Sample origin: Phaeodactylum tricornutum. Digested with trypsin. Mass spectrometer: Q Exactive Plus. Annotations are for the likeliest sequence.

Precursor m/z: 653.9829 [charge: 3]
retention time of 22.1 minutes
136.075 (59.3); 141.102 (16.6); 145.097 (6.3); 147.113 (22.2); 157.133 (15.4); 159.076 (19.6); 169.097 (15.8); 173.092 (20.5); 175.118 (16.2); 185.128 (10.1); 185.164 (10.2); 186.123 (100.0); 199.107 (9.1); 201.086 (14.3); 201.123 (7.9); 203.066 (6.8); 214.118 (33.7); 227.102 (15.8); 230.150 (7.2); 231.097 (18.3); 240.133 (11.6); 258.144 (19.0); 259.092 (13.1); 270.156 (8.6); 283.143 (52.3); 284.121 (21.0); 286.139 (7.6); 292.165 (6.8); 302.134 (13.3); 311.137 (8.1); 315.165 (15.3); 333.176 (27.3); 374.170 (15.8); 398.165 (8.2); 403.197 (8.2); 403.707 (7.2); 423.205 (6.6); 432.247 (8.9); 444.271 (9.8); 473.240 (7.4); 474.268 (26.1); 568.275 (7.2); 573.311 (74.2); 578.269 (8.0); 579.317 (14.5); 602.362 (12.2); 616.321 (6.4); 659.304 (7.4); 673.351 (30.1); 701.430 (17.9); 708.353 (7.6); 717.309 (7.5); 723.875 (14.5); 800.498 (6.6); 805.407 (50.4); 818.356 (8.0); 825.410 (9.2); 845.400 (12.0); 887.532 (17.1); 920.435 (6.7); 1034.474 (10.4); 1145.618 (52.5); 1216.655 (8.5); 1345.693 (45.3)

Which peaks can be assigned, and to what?
136.075 → imm Y
283.143 → a2
805.407 → y6
333.176 → y2
147.113 → y1
374.170 → int. PEF
315.165 → y2-H2O
579.317 → y4
1034.474 → y8
825.410 → y13²⁺
432.247 → y3
311.137 → b2
578.269 → b9²⁺
708.353 → y5
473.240 → int. PEFV
659.304 → int. PEFVE(cam)
568.275 → b4
920.435 → y7

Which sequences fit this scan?
1. FYKEETKNDPEFVE(cam)K [0.90]

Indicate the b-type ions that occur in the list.
b2, b4 and b9.

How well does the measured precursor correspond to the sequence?
Calculated m/z: 653.9827; error: +0.4 ppm.